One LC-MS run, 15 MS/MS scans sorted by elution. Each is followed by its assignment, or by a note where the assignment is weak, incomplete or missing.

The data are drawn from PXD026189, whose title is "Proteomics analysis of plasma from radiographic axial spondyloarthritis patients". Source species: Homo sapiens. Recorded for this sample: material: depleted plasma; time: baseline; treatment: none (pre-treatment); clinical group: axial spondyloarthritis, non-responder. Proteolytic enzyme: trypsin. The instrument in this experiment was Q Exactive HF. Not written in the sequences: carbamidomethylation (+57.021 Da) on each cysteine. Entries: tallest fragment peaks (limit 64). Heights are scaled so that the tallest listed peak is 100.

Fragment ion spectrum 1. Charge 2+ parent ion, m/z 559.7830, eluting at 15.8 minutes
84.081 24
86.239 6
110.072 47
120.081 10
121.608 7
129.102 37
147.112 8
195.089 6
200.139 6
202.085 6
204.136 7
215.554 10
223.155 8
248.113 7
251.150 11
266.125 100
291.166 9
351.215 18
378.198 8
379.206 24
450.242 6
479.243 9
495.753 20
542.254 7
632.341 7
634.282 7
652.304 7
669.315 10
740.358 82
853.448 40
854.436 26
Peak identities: 147.112 (y1 +K), 204.136 (y2 +G), 291.166 (y3 +S), 378.198 (y4 +S), 479.243 (y5 +T), 669.315 (y6 +W(+3.99)), 740.358 (y7 +A), 853.448 (y8 +I), 495.753 (y9++ +H), 266.125 (b3 +AGH), 379.206 (b4 +I), 450.242 (b5 +A), 129.102 (y1-H2O), 652.304 (y6-NH3), 248.113 (b3-H2O), 351.215 (a4), 195.089 (internal GH), 223.155 (internal HI-CO), 251.150 (internal HI), 84.081 (immonium K-NH3), 110.072 (immonium H)
Possible peptides:
* AGHIAW(+3.99)TSSGK [90%]
Mods: oxidation to kynurenine on W6
Mass error: -0.2 ppm

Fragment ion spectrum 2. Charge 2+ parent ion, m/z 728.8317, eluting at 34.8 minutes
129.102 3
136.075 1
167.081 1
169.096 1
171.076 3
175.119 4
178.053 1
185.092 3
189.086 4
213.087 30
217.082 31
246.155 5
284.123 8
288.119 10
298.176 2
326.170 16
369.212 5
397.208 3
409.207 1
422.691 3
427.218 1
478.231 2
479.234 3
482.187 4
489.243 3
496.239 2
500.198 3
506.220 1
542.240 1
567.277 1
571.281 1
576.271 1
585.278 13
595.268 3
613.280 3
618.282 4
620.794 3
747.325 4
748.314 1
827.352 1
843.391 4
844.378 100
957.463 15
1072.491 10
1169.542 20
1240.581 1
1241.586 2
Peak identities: 175.119 (y1 +R), 246.155 (y2 +A), 489.243 (y4 +NQ(+0.98)), 618.282 (y5 +E), 747.325 (y6 +E), 844.378 (y7 +P), 422.691 (y7++), 957.463 (y8 +L), 479.234 (y8++), 1072.491 (y9 +D), 1169.542 (y10 +P), 585.278 (y10++), 1240.581 (y11 +A), 620.794 (y11++), 217.082 (b2 +TD), 288.119 (b3 +A), 500.198 (b5 +PD), 613.280 (b6 +L), 827.352 (y7-NH3), 576.271 (y10-H2O++), 482.187 (b5-H2O), 595.268 (b6-H2O), 189.086 (a2), 169.096 (internal AP), 185.092 (internal PD-CO), 213.087 (internal PD), 284.123 (internal DAP), 326.170 (internal PDL), 397.208 (internal APDL), 1241.586 (y11 M+1)
Possible peptides:
* TDAPDLPEENQ(+0.98)AR [65%]
* TDAPDLPEEN(+0.98)QAR [30%]
Localization is not certain.

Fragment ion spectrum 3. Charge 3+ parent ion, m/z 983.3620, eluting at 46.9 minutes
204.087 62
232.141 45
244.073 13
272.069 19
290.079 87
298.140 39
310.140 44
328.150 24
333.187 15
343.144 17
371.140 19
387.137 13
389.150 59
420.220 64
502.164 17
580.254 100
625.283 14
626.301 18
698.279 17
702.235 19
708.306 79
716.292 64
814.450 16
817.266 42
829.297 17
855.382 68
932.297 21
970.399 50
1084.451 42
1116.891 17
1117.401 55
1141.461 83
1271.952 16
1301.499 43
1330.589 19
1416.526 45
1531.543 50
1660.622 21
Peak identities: 232.141 (y2 +GR), 333.187 (y3 +T), 420.220 (y4 +S), 580.254 (y5 +C), 708.306 (y6 +Q), 855.382 (y7 +F), 970.399 (y8 +D), 1084.451 (y9 +N), 1141.461 (y10 +G), 1301.499 (y11 +C), 1416.526 (y12 +D), 1531.543 (y13 +D), 1660.622 (y14 +E), 1116.891 (y19++), 290.079 (b2 +Q(+0.98)C), 389.150 (b3 +V), 716.292 (b6 +PTE), 1271.952 (y22-NH3++), 272.069 (b2-H2O), 371.140 (b3-H2O), 698.279 (b6-H2O), 310.140 (internal PTE-H2O), 328.150 (internal PTE), 702.235 (internal PCEDAE)
Possible peptides:
* Q(+0.98)CVPTEPCEDAEDDCGNDFQCSTGR [99%]
Mods: deamidation on Q1
Mass error: +0.2 ppm

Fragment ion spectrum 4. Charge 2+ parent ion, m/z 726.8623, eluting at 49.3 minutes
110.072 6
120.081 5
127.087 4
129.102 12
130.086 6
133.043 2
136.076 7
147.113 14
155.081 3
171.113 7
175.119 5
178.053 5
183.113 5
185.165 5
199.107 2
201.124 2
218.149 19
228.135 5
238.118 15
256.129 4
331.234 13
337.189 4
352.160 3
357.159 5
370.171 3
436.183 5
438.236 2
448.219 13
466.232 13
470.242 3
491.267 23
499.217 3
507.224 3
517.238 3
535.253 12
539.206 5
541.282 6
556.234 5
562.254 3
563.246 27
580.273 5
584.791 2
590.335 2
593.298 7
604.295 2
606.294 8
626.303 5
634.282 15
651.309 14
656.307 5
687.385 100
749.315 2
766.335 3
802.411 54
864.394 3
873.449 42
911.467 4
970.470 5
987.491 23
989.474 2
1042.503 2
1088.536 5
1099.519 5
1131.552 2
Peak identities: nothing assigned
Possible peptides: unidentified

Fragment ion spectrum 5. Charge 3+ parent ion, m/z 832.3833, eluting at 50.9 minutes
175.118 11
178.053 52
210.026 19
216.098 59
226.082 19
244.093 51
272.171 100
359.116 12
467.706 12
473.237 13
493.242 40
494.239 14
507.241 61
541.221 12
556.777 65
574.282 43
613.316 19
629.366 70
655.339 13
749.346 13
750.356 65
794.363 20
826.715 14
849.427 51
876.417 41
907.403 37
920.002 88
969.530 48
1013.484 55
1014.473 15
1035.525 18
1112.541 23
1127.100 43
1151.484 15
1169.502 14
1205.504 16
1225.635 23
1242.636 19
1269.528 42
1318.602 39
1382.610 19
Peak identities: 175.118 (y1 +R), 272.171 (y2 +P), 907.403 (y7), 1269.528 (y10 +TNM(+15.99)), 1382.610 (y11 +I), 244.093 (b2 +DQ), 876.417 (b7), 1013.484 (b8 +H), 507.241 (b8++), 1112.541 (b9 +V), 556.777 (b9++), 1225.635 (b10 +I), 613.316 (b10++), 1318.602 (y11-CH4SO), 226.082 (b2-H2O), 655.339 (b11-NH3++), 216.098 (a2)
Possible peptides:
* DQTIRFDHVITNM(+15.99)N(+0.98)NNYEPR with an M+1 precursor [60%]
* DQTIRFDHVITN(+0.98)M(+15.99)NNNYEPR with an M+1 precursor [25%]

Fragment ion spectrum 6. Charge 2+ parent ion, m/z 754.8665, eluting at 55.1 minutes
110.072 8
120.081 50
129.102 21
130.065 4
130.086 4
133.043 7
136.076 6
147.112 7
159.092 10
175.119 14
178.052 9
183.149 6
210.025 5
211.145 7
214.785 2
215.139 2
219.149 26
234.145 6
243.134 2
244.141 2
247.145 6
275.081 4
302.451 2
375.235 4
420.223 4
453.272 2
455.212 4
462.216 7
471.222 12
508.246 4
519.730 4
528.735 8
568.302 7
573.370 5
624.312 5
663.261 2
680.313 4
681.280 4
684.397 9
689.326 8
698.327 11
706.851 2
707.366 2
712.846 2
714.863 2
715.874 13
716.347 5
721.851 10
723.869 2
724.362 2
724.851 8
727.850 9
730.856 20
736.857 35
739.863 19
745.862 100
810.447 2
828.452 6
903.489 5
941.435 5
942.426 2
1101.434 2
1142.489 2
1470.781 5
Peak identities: 175.119 (y1 +R), 375.235 (y3 +LS), 573.370 (y5 +VV), 941.435 (y9), 471.222 (y9++), 528.735 (y10++ +D), 698.327 (y13++ +PIE), 211.145 (b2 +IP), 453.272 (b4 +IE), 568.302 (b5 +D), 244.141 (y2-H2O), 462.216 (y9-H2O++), 519.730 (y10-H2O++), 689.326 (y13-H2O++), 183.149 (a2), 745.862 (parent-H2O++), 455.212 (internal PIED)
Possible peptides:
* IPIEDGSGEVVLSR with a calcium ion in place of two protons (+37.947 Da) (unlocalised) [90%]

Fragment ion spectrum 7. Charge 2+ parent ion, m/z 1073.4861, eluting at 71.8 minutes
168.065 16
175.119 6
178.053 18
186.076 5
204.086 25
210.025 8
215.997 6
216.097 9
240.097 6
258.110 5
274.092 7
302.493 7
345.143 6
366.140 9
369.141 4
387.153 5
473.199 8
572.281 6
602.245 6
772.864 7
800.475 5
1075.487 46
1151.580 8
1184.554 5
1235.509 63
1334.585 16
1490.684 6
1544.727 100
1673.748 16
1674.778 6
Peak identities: 175.119 (y1 +R), 572.281 (y4 +SYF), 1075.487 (y8), 1235.509 (y9 +C), 1334.585 (y10 +V), 1544.727 (y12 +PL), 772.864 (y12++), 1673.748 (y13 +E), 216.097 (b2 +SQ), 345.143 (b3 +Q(+0.98)), 473.199 (b4 +Q), 602.245 (b5 +E), 258.110 (internal QQ(+0.98)), 369.141 (internal Q(+0.98)QE-H2O), 387.153 (internal Q(+0.98)QE)
Possible peptides:
* SQQ(+0.98)QEPLVCPNYQ(+0.98)SYFR [50%]
* SQQ(+0.98)QEPLVCPN(+0.98)YQSYFR [25%]
* SQ(+0.98)QQEPLVCPNYQ(+0.98)SYFR [10%]
Localization is not certain.

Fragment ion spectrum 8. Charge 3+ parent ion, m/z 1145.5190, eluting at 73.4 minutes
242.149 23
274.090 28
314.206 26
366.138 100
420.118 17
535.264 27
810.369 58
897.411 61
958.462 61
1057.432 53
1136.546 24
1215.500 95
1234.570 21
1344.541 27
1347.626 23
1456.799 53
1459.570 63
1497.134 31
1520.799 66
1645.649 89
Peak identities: 535.264 (y4), 810.369 (y7 +SST), 897.411 (y8 +S), 1057.432 (y9 +C), 1215.500 (y11 +AS), 1344.541 (y12 +Q(+0.98)), 1459.570 (y13 +D), 1645.649 (y14 +W), 1497.134 (y27++), 314.206 (b3 +SLL), 242.149 (internal LQ), 420.118 (internal CSGD)
Possible peptides:
* SLLQPN(+0.98)KFGGTICSGDIWDQ(+0.98)ASCSSSTTCVR [45%]
* SLLQPNKFGGTICSGDIWDQ(+0.98)ASCSSSTTCVR with an M+1 precursor [25%]
* SLLQ(+0.98)PNKFGGTICSGDIWDQ(+0.98)ASCSSSTTCVR [5%]

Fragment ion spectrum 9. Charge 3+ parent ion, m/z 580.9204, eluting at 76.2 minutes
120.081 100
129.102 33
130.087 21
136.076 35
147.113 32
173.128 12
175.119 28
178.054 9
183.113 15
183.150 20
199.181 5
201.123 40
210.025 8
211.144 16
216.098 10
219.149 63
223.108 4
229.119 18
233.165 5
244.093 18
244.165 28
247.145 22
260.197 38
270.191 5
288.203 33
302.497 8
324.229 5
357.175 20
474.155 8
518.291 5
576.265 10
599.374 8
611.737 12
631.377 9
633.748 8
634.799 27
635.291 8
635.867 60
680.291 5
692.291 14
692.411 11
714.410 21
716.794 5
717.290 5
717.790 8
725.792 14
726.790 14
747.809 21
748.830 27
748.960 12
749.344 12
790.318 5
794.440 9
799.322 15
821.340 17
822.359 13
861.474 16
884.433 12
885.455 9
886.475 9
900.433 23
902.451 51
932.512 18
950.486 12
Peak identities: nothing assigned
Possible peptides: unknown

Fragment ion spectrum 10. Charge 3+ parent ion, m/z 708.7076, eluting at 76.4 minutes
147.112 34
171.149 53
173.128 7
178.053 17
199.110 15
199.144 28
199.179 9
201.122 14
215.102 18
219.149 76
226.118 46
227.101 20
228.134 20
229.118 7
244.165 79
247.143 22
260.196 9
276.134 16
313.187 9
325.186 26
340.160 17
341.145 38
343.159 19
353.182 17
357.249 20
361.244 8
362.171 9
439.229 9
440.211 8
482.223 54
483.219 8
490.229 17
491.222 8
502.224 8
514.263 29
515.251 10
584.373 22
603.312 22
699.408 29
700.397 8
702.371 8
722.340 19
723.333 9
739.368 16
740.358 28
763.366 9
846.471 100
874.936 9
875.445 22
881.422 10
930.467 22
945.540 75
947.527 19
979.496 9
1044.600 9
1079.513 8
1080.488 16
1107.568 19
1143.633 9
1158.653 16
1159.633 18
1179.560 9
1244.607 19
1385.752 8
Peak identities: 147.112 (y1 +K), 244.165 (y2 +P), 357.249 (y3 +I), 584.373 (y5 +VQ), 699.408 (y6 +D), 846.471 (y7 +F), 945.540 (y8 +V), 1044.600 (y9 +V), 1159.633 (y10 +N(+0.98)), 199.144 (b2 +VV), 313.187 (b3 +N), 514.263 (b5 +NS), 740.358 (b7 +PQ(+0.98)), 1080.488 (b10 +PQN(+0.98)), 1179.560 (b11 +V), 722.340 (b7-H2O), 723.333 (b7-NH3), 171.149 (a2), 215.102 (internal N(+0.98)V), 219.149 (internal VF-CO), 226.118 (internal PQ), 227.101 (internal PQ(+0.98)), 228.134 (internal VQ), 247.143 (internal VF), 341.145 (internal PQN(+0.98)), 343.159 (internal QN(+0.98)V), 362.171 (internal VFD), 440.211 (internal PQN(+0.98)V), 490.229 (internal FDVQ)
Possible peptides:
* VVNNSPQ(+0.98)PQN(+0.98)VVFDVQIPK [35%]
* VVNN(+0.98)SPQPQN(+0.98)VVFDVQIPK [20%]
* VVNNSPQPQN(+0.98)VVFDVQIPK with an M+1 precursor [15%]
* VVNNSPQ(+0.98)PQ(+0.98)NVVFDVQIPK [10%]

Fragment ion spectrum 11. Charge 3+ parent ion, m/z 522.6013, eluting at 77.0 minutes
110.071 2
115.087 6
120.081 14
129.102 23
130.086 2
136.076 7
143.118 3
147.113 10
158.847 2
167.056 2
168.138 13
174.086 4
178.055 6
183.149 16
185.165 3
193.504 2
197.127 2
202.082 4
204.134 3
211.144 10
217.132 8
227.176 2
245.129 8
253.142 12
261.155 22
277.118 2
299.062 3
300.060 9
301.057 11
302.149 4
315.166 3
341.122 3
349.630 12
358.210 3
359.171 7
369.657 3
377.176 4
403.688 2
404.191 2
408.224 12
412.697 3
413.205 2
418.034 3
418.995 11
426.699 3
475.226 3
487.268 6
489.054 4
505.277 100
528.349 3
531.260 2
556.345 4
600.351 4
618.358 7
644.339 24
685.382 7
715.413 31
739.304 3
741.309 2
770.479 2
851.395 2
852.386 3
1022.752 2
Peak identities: 147.113 (y1 +K), 204.134 (y2 +G), 261.155 (y3 +G), 408.224 (y4 +F), 505.277 (y5 +P), 253.142 (y5++), 618.358 (y6 +L), 715.413 (y7 +P), 358.210 (y7++), 202.082 (b2 +NS), 315.166 (b3 +L), 556.345 (b5 +KI), 369.657 (b6++ +E(+52.91)), 531.260 (b9++ +IPL), 129.102 (y1-H2O), 130.086 (y1-NH3), 174.086 (a2), 528.349 (a5), 183.149 (internal IP-CO), 211.144 (internal IP), 217.132 (internal PF-CO), 245.129 (internal PF), 302.149 (internal PFG), 359.171 (internal PFGG), 120.081 (immonium F)
Possible peptides:
* NSLKIEIPLPFGGK with an iron(III) ion in place of three protons (+52.911 Da) (unlocalised) [90%]

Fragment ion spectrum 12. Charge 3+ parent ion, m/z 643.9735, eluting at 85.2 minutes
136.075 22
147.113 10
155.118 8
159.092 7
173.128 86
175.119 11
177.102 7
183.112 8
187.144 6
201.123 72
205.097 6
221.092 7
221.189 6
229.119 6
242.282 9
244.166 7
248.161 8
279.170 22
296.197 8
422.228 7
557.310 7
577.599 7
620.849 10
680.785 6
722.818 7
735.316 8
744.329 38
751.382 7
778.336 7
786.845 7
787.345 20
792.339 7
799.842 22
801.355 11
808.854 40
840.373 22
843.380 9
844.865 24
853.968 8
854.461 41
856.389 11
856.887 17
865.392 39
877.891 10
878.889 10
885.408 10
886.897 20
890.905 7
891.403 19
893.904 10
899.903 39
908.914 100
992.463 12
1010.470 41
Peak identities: 147.113 (y1 +K), 248.161 (y2 +T), 422.228 (y4 +SS), 744.329 (y13++), 808.854 (y14++ +E), 865.392 (y15++ +L), 908.914 (y16++ +S), 201.123 (b2 +LS), 159.092 (y3-H2O++), 799.842 (y14-H2O++), 856.389 (y15-H2O++), 856.887 (y15-NH3++), 899.903 (y16-H2O++), 183.112 (b2-H2O), 296.197 (b3-H2O), 173.128 (a2), 136.075 (immonium Y)
Possible peptides:
* LSLESLTSYFSIESSTK, carrying a potassium ion in place of a proton (+37.956 Da) at an undetermined site [20%]
* LSLGSAGERGEAEGCPPSR [15%]
The fragments do not clearly separate these candidates.

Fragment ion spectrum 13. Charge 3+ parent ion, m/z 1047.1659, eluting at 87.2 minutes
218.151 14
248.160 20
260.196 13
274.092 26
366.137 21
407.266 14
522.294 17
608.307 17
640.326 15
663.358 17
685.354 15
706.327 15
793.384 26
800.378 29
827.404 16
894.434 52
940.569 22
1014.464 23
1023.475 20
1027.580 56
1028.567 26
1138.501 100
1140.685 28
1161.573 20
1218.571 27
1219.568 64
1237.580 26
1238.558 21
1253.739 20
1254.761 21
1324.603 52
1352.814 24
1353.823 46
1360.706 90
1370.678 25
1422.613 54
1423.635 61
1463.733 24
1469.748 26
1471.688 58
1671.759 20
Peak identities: 260.196 (y2 +LK), 407.266 (y3 +F), 522.294 (y4 +D), 685.354 (y5 +Y), 800.378 (y6 +D), 1014.464 (y8 +DV), 1218.571 (y10 +GF), 1422.613 (y12 +GM(+15.99)), 1370.678 (b12), 1161.573 (b21-H2O++), 1219.568 (b22-NH3++)
Possible peptides:
* NVKEN(+0.98)IQ(+0.98)DNISLFSLGM(+15.99)GFDVDYDFLK [20%]
* N(+0.98)VKENIQ(+0.98)DNISLFSLGM(+15.99)GFDVDYDFLK [15%]
* NVKENIQ(+0.98)DN(+0.98)ISLFSLGM(+15.99)GFDVDYDFLK [15%]
* N(+0.98)VKEN(+0.98)IQDNISLFSLGM(+15.99)GFDVDYDFLK [10%]
Localization is not certain.

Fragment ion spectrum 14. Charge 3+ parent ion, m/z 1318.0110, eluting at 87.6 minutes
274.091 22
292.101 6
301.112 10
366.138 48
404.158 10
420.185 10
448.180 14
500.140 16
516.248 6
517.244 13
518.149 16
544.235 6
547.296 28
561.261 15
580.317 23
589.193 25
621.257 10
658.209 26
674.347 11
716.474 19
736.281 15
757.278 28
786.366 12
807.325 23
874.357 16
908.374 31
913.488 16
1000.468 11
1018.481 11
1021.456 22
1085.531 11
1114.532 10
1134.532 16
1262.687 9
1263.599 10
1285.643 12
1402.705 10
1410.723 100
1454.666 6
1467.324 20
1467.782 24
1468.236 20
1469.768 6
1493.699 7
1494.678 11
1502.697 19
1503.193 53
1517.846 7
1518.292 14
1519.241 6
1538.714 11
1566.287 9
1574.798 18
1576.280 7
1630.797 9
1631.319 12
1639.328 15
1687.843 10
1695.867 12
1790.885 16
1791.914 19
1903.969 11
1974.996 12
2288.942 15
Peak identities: 547.296 (y4), 913.488 (y7 +KTH), 1085.531 (y9 +GD), 1285.643 (y11 +SL), 1469.768 (y13 +AL), 1790.885 (y16 +SAY), 1903.969 (y17 +I), 1974.996 (y18 +A), 1410.723 (y26++), 1574.798 (y29++ +NTL), 1639.328 (y30++ +E), 1695.867 (y31++ +L), 301.112 (b3 +ADN), 448.180 (b4 +F), 561.261 (b5 +L), 674.347 (b6 +L), 1018.481 (b9 +ENT), 1566.287 (y29-NH3++), 1630.797 (y30-NH3++), 544.235 (b5-NH3), 786.366 (b7-NH3), 1000.468 (b9-H2O), 1114.532 (b10-NH3), 420.185 (a4)
Possible peptides:
* ADNFLLENTLPAQSTFTLAISAYALSLGDKTHPQFR with an M+1 precursor [90%]
Mods: none

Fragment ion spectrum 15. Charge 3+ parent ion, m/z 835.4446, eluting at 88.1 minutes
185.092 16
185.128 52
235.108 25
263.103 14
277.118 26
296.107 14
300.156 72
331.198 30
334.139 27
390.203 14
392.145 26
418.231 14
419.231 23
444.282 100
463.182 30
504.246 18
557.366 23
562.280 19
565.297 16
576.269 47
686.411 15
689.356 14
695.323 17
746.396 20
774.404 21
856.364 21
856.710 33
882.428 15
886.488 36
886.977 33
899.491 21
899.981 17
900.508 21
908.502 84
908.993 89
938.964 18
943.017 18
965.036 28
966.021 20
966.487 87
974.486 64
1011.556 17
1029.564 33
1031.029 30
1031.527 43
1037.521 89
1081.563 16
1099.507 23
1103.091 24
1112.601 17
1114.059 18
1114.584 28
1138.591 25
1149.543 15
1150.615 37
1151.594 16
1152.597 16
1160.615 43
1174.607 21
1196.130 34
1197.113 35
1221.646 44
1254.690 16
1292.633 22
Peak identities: 444.282 (y4), 557.366 (y5 +I), 686.411 (y6 +E), 1292.633 (y11), 908.502 (y16++), 965.036 (y17++ +L), 1029.564 (y18++ +E), 1103.091 (y19++ +F), 1160.615 (y20++ +D), 1196.130 (y21++ +A), 185.128 (b2 +IA), 300.156 (b3 +D), 576.269 (b5 +FE), 689.356 (b6 +L), 899.491 (y16-H2O++), 899.981 (y16-NH3++), 1151.594 (y20-H2O++), 334.139 (internal ADF), 390.203 (internal FEL), 392.145 (internal DFE), 463.182 (internal ADFE)
Possible peptides:
* IADFELPTIIVPEQTIEIPSIK plus a calcium ion in place of two protons (+37.947 Da), site not determined [40%]